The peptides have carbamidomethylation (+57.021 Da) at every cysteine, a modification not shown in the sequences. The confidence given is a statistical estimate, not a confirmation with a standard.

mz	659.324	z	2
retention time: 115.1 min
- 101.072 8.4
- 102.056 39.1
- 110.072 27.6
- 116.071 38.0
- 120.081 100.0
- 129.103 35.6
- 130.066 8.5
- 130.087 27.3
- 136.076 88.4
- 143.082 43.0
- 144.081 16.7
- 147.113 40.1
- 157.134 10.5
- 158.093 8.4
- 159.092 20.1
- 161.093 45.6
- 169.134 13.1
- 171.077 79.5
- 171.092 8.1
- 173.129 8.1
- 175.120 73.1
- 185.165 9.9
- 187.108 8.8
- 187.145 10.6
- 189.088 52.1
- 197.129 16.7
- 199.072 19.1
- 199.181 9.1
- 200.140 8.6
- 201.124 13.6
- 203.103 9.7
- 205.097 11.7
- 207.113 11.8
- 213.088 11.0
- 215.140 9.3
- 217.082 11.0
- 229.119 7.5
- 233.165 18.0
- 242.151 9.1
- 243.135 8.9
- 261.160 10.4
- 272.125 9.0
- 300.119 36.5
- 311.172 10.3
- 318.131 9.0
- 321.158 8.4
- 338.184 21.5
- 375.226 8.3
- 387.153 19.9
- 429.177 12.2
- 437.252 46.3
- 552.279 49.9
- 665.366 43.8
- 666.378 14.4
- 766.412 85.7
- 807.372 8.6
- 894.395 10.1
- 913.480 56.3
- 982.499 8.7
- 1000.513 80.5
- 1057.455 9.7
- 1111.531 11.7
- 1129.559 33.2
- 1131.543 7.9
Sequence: STESFTLDVYR (very strong)
Modified residues: none; Chemical formula: C58H88N14O21; Calculated monoisotopic mass: 1316.6248 Da; Matched intensity: 67%; Backbone bonds with an ion: 9 of 10; Protein: UDP-N-acetylglucosamine transferase subunit ALG13 (ALG13, Q9NP73); Protein positions: 52-62; Organism: Homo sapiens
Assignments:
y1	175.120
y2	338.184
y3	437.252
y4	552.279
y5	665.366
y6	766.412
y7	913.480
y8	1000.513
y9	1129.559
b2	189.088
b3	318.131
y1-NH3	158.093
y2-NH3	321.158
y8-H2O	982.499
b2-H2O	171.077
b3-H2O	300.119
b4-H2O	387.153
a2	161.093
internal TL-CO	187.145
internal TL-H2O	197.129
internal ES-H2O	199.072
internal LD-CO	201.124
internal TL	215.140
internal ES	217.082
internal LD	229.119
imm. E	102.056
imm. F	120.081
imm. Y	136.076

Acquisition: Material from Homo sapiens was analysed. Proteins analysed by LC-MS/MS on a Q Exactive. Conditions of this sample: method: Q Exactive, LC-MS/MS. Ions fragmented via HCD.